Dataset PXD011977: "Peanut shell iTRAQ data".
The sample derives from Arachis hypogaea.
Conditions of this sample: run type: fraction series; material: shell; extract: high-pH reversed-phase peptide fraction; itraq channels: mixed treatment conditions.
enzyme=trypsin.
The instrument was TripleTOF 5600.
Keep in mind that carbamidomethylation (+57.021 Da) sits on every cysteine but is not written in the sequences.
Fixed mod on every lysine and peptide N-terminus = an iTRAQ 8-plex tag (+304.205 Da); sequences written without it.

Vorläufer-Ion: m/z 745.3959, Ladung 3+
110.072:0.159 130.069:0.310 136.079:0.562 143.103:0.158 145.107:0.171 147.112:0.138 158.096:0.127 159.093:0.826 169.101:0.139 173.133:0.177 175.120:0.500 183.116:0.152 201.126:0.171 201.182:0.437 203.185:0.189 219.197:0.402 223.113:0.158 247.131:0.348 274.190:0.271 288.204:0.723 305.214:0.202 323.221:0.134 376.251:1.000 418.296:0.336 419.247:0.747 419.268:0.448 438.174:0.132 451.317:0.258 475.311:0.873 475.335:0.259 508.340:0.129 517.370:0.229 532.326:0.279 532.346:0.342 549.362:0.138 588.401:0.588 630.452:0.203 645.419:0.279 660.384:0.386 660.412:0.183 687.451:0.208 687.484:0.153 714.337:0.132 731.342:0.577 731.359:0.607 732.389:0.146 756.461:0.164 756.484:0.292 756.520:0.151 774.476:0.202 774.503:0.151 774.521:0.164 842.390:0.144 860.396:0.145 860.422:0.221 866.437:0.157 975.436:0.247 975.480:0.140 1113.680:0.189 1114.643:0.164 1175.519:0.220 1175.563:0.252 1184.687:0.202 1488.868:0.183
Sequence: AVIVSWVTVDEPGSSEVR [firm]
Molecular formula: C92[13C]7H160N25[15N]O32; Calculated mass: 2233.1897 Da; Explained intensity: 35%; Bond coverage: 11 of 17
Fragment assignments: 159.093 (imm W) | 175.120 (y1) | 274.190 (y2) | 305.214 (whole tag) | 376.251 (b1) | 475.311 (b2) | 588.401 (b3) | 687.484 (b4) | 714.337 (y7-NH3) | 731.359 (y7) | 756.484 (b5-H2O) | 774.503 (b5) | 842.390 (y8-H2O) | 860.422 (y8) | 975.436 (y9) | 1175.563 (y11)